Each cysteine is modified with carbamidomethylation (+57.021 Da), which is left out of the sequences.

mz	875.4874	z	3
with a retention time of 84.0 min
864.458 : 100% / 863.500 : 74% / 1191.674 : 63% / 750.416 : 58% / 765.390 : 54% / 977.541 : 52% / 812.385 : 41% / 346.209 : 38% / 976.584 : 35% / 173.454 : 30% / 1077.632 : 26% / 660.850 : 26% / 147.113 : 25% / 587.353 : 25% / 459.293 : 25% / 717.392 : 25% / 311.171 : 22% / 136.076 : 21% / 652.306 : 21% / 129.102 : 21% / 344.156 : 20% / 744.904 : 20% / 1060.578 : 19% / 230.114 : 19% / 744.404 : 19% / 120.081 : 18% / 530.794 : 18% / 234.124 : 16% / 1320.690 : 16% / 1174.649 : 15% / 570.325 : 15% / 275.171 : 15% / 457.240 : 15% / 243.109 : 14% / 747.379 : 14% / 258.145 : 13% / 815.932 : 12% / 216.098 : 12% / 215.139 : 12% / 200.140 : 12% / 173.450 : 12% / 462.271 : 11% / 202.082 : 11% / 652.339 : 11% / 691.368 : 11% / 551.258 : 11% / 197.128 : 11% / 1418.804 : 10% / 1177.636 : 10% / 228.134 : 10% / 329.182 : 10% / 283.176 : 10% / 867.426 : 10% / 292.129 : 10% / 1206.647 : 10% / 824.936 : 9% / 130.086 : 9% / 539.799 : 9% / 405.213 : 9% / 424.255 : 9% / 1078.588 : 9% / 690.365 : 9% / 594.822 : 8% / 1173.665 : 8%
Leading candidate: IANHDTIVLTQNINTILYQIAQK (almost certain)
Molecular formula: C117H194N32O36
Calculated monoisotopic mass: 2623.4334 Da
Precursor mass error: +2.7 ppm
From protein: ADP-heptose-lps heptosyltransferase II (SMUL_2495, A0AA86E0H3)
Residues: 94-116
Organism: Sulfurospirillum multivorans
Labelled peaks:
864.458 : 100% = b8+ / 863.500 : 74% = y7+ / 1191.674 : 63% = y10+ / 750.416 : 58% = y6+ / 765.390 : 54% = b7+ / 977.541 : 52% = b9+ / 812.385 : 41% = ? / 346.209 : 38% = y3+ / 976.584 : 35% = y8+ / 173.454 : 30% = ? / 1077.632 : 26% = y9+ / 660.850 : 26% = b12++ / 147.113 : 25% = y1+ / 587.353 : 25% = y5+ / 459.293 : 25% = y4+ / 717.392 : 25% = b13++ / 311.171 : 22% = ? / 136.076 : 21% = imm(Y) / 652.306 : 21% = b6+ / 129.102 : 21% = y1-H2O+ / 344.156 : 20% = int TQN / 744.904 : 20% = ? / 1060.578 : 19% = b10-H2O+ / 230.114 : 19% = int TQ / 744.404 : 19% = ? / 120.081 : 18% = ? / 530.794 : 18% = b10-H2O++ / 234.124 : 16% = ? / 1320.690 : 16% = b12+ / 1174.649 : 15% = y10-NH3+ / 570.325 : 15% = y5-NH3+ / 275.171 : 15% = y2+ / 457.240 : 15% = int LTQN / 243.109 : 14% = int QN / 747.379 : 14% = b7-H2O+ / 258.145 : 13% = y2-NH3+ / 815.932 : 12% = b15-H2O++ / 216.098 : 12% = int NT / 215.139 : 12% = int TI / 200.140 : 12% = int NI-CO / 173.450 : 12% = ? / 462.271 : 11% = ? / 202.082 : 11% = ? / 652.339 : 11% = b12-NH3++ / 691.368 : 11% = ? / 551.258 : 11% = b5+ / 197.128 : 11% = int TI-H2O / 1418.804 : 10% = y12+ / 1177.636 : 10% = ? / 228.134 : 10% = int NI / 329.182 : 10% = y3-NH3+ / 283.176 : 10% = ? / 867.426 : 10% = ? / 292.129 : 10% = int YQ / 1206.647 : 10% = b11+ / 824.936 : 9% = b15++ / 130.086 : 9% = y1-NH3+ / 539.799 : 9% = b10++ / 405.213 : 9% = int LYQ / 424.255 : 9% = ? / 1078.588 : 9% = b10+ / 690.365 : 9% = ? / 594.822 : 8% = b11-H2O++ / 1173.665 : 8% = y10-H2O+

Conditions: The study's record names Sulfurospirillum multivorans and Sulfurospirillum cavolei NBRC 109482. For digestion, trypsin was used. Fragmentation by HCD; spectra measured on Orbitrap Fusion.